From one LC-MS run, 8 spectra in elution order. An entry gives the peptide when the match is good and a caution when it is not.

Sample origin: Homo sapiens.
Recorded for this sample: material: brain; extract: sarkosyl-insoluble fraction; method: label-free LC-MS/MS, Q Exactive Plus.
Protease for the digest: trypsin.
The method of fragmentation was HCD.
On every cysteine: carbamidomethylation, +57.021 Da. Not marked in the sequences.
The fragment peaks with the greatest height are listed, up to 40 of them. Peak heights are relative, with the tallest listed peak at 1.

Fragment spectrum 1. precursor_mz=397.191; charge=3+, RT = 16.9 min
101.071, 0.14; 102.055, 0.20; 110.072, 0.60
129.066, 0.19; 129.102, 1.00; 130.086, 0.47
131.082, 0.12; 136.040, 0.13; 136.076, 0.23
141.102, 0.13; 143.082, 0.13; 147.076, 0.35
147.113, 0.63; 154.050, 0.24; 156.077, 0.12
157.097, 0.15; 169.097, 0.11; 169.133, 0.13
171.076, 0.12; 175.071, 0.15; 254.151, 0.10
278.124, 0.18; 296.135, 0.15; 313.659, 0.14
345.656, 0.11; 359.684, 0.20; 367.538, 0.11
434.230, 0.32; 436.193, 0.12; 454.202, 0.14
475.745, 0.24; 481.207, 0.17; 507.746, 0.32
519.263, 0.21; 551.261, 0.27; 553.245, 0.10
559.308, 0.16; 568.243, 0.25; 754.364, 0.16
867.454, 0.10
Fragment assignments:
147.113,y1+
313.659,y4++
754.364,y5+
867.454,y6+
434.230,y6++
507.746,y7++
551.261,y8++
175.071,b2+
129.102,y1-H2O+
130.086,y1-NH3+
475.745,y7-CH4SO++
519.263,y8-CH4SO++
147.076,a2+
101.071,immonium Q
136.076,immonium Y
Peptide: SSM(+15.99)IQRYCK picked at isotope +1, probability 99%
Modifications: oxidation on M3; Chemical formula: C48H81N15O16S2; Precursor neutral mass: 1188.551 Da (M+1 peak); Residues whose order the peaks leave open: R6-C8

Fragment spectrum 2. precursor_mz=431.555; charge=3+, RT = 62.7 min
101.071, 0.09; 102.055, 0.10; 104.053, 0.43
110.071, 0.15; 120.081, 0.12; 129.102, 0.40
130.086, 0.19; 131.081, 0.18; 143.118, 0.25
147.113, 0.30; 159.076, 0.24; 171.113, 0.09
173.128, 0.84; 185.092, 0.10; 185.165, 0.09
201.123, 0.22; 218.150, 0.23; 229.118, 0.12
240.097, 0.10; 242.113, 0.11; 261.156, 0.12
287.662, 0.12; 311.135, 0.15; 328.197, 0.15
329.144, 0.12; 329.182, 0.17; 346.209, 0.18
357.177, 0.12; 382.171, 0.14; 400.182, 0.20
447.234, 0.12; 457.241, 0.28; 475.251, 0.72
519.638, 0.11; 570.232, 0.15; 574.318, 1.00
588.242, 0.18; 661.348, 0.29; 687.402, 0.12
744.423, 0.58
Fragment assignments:
147.113,y1+
218.150,y2+
346.209,y3+
475.251,y4+
574.318,y5+
287.662,y5++
687.402,y6+
744.423,y7+
159.076,b2+
129.102,y1-H2O+
130.086,y1-NH3+
201.123,y2-NH3+
328.197,y3-H2O+
329.182,y3-NH3+
457.241,y4-H2O+
400.182,b5-H2O+
588.242,b7-H2O+
131.081,a2+
143.118,GL-CO internal
171.113,GL internal
229.118,VE internal
311.135,EQA-H2O internal
329.144,EQA internal
357.177,VEQ internal
101.071,immonium Q
102.055,immonium E
104.053,immonium M
Peptide: ASGTTMGLVEQAK, probability 99%
Modifications: none; Chemical formula: C53H93N15O20S; Precursor neutral mass: 1291.643 Da; Cleavage: one end was not made by the enzyme; Residues whose order the peaks leave open: A1-S2, G3-M6

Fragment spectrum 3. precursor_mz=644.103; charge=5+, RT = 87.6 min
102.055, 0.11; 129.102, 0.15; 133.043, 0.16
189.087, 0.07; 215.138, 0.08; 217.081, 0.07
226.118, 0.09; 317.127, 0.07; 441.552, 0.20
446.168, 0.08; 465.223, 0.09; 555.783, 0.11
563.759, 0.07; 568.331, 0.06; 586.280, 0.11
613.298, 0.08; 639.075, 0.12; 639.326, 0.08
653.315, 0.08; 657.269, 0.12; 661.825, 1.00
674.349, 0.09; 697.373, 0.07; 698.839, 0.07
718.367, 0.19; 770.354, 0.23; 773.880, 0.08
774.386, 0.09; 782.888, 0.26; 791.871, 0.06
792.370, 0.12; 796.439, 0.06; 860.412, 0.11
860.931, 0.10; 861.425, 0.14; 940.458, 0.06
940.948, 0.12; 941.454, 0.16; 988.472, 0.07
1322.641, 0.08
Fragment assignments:
568.331,y4+
697.373,y5+
796.439,y6+
555.783,y9++
613.298,y10++
1322.641,y11+
661.825,y11++
441.552,y11+++
718.367,y12++
782.888,y13++
860.931,y15++
940.948,y16++
217.081,b2+
674.349,b6+
860.412,b8+
988.472,b9+
129.102,y1-H2O+
653.315,y11-NH3++
773.880,y13-H2O++
189.087,a2+
215.138,TI internal
317.127,VCG internal
446.168,CGVE internal
102.055,immonium E
133.043,immonium C(cam)
774.386,y13-H2O++ M+1
861.425,y15++ M+1
941.454,y16++ M+1
Peptide: SESRTIGEQCSVCGVELPDNEAVEQHRK picked at isotope +2, probability 99%
Modifications: only the fixed ones; Chemical formula: C129H212N42O50S2; Precursor neutral mass: 3215.479 Da (M+2 peak); Residues whose order the peaks leave open: S1-E2, S3-I6, G7-E8, C10-V12, G14-V15, N20-A22, Q25-K28

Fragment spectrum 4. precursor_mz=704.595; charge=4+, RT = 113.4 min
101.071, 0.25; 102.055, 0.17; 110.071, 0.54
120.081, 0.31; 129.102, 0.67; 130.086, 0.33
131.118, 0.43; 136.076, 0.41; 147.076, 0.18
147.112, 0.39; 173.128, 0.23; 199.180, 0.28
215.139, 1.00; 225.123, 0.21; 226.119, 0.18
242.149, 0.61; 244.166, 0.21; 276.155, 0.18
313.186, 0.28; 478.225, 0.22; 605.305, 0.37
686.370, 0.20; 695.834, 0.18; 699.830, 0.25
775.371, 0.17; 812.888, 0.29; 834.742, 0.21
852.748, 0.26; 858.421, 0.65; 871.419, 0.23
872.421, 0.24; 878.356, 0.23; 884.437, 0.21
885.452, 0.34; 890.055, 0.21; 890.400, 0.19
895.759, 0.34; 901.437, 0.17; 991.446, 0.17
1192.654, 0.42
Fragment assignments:
147.112,y1+
276.155,y2+
991.446,y8+
901.437,y23+++
242.149,b2+
313.186,b3+
129.102,y1-H2O+
130.086,y1-NH3+
225.123,b2-NH3+
101.071,immonium Q
102.055,immonium E
Peptide: LQALQQMDGRN(+0.98)KPTELLEENTEEK, probability 50% / LQALQQMDGR(+0.98)NKPTELLEENTEEK, probability 15% / LQALQQ(+0.98)MDGRNKPTELLEENTEEK, probability 10% / LQALQ(+0.98)QMDGRNKPTELLEENTEEK, probability 10%
Precursor neutral mass: 2814.351 Da

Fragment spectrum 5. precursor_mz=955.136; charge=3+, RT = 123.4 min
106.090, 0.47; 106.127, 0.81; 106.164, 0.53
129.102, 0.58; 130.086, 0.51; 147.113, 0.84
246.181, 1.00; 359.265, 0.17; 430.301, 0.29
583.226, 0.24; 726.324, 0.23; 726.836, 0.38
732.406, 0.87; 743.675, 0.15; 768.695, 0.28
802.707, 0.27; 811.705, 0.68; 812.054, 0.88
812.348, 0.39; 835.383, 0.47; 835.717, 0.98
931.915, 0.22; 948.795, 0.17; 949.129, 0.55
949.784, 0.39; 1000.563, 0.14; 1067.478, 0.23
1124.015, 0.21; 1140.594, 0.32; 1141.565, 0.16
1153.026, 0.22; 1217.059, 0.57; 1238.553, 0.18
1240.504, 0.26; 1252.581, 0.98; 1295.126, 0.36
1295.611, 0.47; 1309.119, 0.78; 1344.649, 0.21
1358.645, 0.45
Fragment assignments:
147.113,y1+
246.181,y2+
359.265,y3+
430.301,y4+
1000.563,y10+
1140.594,y21++
583.226,b5+
1240.504,b11+
931.915,b16++
1067.478,b19++
1124.015,b20++
1217.059,b22++
1252.581,b23++
1309.119,b24++
1358.645,b25++
129.102,y1-H2O+
130.086,y1-NH3+
948.795,precursor-H2O+++
949.129,precursor-NH3+++
Peptide: GCIHDNRTGNDRVGYFPSSLGEAIVK picked at isotope +1, probability 90%
Modifications: only the fixed ones; Chemical formula: C122H192N38O40S; Precursor neutral mass: 2862.386 Da (M+1 peak); Residues whose order the peaks leave open: G1-D5, N6-D11, R12-F16, P17-S19, G21-E22

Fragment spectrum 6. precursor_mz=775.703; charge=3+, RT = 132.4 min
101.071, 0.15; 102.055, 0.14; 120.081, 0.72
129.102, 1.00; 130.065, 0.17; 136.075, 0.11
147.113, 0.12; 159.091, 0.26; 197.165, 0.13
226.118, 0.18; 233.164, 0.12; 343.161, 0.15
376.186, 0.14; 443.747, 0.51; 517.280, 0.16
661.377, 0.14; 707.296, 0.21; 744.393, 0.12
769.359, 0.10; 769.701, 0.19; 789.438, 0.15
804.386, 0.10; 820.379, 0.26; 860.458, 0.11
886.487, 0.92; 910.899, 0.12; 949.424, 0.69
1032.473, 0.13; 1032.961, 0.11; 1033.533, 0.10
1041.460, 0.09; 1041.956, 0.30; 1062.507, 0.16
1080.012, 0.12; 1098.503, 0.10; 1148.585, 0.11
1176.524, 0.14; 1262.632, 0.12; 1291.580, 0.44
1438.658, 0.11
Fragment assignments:
147.113,y1+
661.377,y5+
789.438,y6+
886.487,y7+
443.747,y7++
517.280,y8++
1148.585,y9+
1262.632,y10+
707.296,b5+
820.379,b6+
949.424,b7+
1062.507,b8+
1291.580,b10+
1438.658,b11+
129.102,y1-H2O+
769.701,precursor-NH3+++
226.118,PQ internal
343.161,IND internal
101.071,immonium Q
102.055,immonium E
120.081,immonium F
136.075,immonium Y
159.091,immonium W
Peptide: RYEEELEINDFPQTARWK picked at isotope +1, probability 90%
Modifications: none; Chemical formula: C104H154N28O33; Precursor neutral mass: 2324.087 Da (M+1 peak); Residues whose order the peaks leave open: R1-E5, T14-W17

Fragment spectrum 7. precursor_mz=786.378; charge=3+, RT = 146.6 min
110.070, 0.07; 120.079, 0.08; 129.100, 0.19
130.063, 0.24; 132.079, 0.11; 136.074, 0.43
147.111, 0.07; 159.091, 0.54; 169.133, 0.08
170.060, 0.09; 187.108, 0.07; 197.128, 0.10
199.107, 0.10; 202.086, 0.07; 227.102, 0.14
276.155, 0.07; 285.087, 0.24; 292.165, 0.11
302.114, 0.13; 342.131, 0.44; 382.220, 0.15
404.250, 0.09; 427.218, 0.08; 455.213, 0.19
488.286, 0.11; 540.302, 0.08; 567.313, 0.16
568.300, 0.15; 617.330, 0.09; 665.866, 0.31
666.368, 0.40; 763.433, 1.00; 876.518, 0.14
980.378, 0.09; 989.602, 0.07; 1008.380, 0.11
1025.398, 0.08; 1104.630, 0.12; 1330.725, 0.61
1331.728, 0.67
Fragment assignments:
147.111,y1+
276.155,y2+
404.250,y3+
567.313,y4+
763.433,y6+
382.220,y6++
876.518,y7+
989.602,y8+
1104.630,y9+
1330.725,y11+
665.866,y11++
302.114,b2+
1025.398,b9+
169.133,VP-CO internal
197.128,VP internal
199.107,PE-CO internal
227.102,PE internal
292.165,YK internal
342.131,PED internal
455.213,PEDL internal
488.286,PVYK internal
568.300,PEDLL internal
617.330,PVYKE internal
136.074,immonium Y
159.091,immonium W
666.368,y11++ M+1
1331.728,y11+ M+1
Peptide: WDGEGSMYVPEDLLPVYKEK picked at isotope +2, probability 99%
Modifications: none; Chemical formula: C108H159N23O34S; Precursor neutral mass: 2356.112 Da (M+2 peak); Residues whose order the peaks leave open: W1-D2, G3-V9, P10-E11, P15-V16

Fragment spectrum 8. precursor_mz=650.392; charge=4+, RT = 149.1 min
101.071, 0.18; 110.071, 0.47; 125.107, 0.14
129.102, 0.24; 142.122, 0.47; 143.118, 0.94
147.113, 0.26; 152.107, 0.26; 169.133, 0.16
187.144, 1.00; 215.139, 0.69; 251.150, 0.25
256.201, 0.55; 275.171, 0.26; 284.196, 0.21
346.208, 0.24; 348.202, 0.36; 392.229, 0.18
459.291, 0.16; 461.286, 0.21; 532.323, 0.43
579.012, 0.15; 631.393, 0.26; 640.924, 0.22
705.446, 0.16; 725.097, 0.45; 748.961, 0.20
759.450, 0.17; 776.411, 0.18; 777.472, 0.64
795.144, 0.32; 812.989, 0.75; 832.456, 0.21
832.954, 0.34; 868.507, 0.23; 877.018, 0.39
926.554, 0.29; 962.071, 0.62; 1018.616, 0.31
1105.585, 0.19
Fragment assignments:
147.113,y1+
275.171,y3+
346.208,y4+
459.291,y5+
640.924,y12++
705.446,y13++
748.961,y14++
777.472,y15++
812.989,y16++
877.018,y17++
926.554,y18++
962.071,y19++
1018.616,y20++
725.097,y21+++
795.144,y23+++
215.139,b2+
129.102,y1-H2O+
868.507,y17-NH3++
187.144,a2+
284.196,a3+
251.150,LH internal
348.202,PLH internal
461.286,PLHL internal
532.323,PLHLA internal
631.393,PLHLAV internal
101.071,immonium Q
110.071,immonium H
Peptide: LTPLHLAVQAGSEIIVRNLLLAGAK picked at isotope +1, probability 99%
Modifications: none; Chemical formula: C118H205N33O32; Precursor neutral mass: 2597.539 Da (M+1 peak); Residues whose order the peaks leave open: L1-T2, P3-L4, I14-L20, G23-A24